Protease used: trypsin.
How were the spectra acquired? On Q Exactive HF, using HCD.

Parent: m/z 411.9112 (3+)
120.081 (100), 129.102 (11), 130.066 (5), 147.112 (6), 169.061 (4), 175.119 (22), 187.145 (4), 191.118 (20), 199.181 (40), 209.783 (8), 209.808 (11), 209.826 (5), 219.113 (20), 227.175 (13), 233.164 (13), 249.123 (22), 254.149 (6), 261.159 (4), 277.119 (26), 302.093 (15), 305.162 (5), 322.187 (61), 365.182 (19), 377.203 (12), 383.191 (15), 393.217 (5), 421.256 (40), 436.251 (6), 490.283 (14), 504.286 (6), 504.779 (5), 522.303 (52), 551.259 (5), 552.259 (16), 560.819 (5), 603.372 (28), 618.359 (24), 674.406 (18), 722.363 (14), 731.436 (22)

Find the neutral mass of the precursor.
First m/z − 1.00728, then × 3: 1232.712 Da.

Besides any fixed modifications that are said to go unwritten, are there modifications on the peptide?
No.

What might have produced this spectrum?
IIFELGGTQKK, confident, 99%

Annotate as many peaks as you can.
120.081 is imm F | 199.181 is a(2) | 618.359 is y(6) | 731.436 is y(7) | 227.175 is b(2) | 129.102 is y(1)-H2O | 147.112 is y(1) | 504.286 is y(9)++ | 560.819 is y(10)++
Likely co-fragmented peptide: FAILTEK/2 at m/z 411.24, with 219.113 is b(2) | 377.203 is y(3) | 490.283 is y(4) | 603.372 is y(5) | 674.406 is y(6)